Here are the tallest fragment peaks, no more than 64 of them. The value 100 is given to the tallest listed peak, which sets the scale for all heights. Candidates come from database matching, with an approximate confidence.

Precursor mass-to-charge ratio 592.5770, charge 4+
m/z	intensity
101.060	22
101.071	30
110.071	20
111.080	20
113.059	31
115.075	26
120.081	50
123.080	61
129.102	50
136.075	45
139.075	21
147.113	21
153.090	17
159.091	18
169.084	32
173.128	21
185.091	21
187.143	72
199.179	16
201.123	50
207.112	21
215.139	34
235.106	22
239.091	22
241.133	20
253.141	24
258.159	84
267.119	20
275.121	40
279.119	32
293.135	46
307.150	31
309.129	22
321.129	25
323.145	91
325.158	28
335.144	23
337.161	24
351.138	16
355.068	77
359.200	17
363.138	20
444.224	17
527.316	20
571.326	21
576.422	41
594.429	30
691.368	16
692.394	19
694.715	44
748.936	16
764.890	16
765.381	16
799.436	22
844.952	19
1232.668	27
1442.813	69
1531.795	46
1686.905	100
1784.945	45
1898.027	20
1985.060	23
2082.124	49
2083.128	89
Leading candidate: WVPSLNEVPLHYLKPNSFVK
How sure: high
Runners-up: none found
PTMs: none; Calculated monoisotopic mass: 2366.2787 Da; Precursor mass error: +0.1 ppm; Share of listed intensity explained: 33%; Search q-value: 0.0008; Observed mass: 2366.279 Da
Ions assigned:
- y1+, 147.11
- y6+, 691.37
- y10+, 1232.67
- y12+, 1442.81
- y15+, 1784.95
- y16+, 1898.03
- y17+, 1985.06
- y18+, 2082.12
- y18+++, 694.72
- y1-H2O+, 129.10
- b13-NH3+, 1531.80
- a2+, 258.16
- imm. H, 110.07
- imm. F, 120.08
- imm. Y, 136.08
- imm. W, 159.09
- y18+ isotope, 2083.13

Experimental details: Species in the dataset: Homo sapiens and Mus musculus. The sample: method: HCD, Orbitrap MS/MS peak list (MaxQuant). The sample was digested using trypsin. Where isotope peaks gave a fragment's charge, it was converted to its singly charged m/z.